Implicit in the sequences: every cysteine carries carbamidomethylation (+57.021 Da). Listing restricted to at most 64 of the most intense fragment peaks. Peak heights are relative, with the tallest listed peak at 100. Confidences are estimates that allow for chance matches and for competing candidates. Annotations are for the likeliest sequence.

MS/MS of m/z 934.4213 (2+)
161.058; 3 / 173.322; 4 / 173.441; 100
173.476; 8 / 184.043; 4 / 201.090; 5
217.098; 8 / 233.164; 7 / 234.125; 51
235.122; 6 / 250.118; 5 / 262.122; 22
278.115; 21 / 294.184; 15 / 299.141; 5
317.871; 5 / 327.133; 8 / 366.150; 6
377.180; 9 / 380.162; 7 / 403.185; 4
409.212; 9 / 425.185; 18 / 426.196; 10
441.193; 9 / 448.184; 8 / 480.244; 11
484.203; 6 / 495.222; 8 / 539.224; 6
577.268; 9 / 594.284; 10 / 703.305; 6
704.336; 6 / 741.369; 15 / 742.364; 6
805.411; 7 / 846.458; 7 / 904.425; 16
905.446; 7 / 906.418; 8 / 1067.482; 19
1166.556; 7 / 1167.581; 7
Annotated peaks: y(2) (294.18), y(3) (409.21), y(4) (480.24), y(5) (594.28), y(6) (741.37), y(7) (904.43), y(8) (1067.48), y(9) (1166.56), b(2) (262.12), b(3) (425.19), b(4) (539.22), y(5)-NH3 (577.27), a(2) (234.13), YN-CO internal (250.12), YN internal (278.12), YY-CO internal (299.14), YY internal (327.13), FNAD internal (448.18)
Peptide call: NFYNYVYYFNADFK
Confidence: 99%
Competing matches: none
Mods: none
Elemental formula: C93H114N18O24
Calculated monoisotopic mass: 1866.8253 Da
Mass error: +1.5 ppm
Explained intensity: 49%
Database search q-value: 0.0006
Neutral mass: 1866.828 Da
Residues the ladder does not order: N1-F2, F13-K14

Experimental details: The sample is from Fusobacterium nucleatum subsp. nucleatum ATCC 23726. Sample conditions: strain: ATCC 23726. The proteins were cleaved with trypsin. Peptides were fragmented with HCD and the spectra were recorded on Orbitrap Fusion.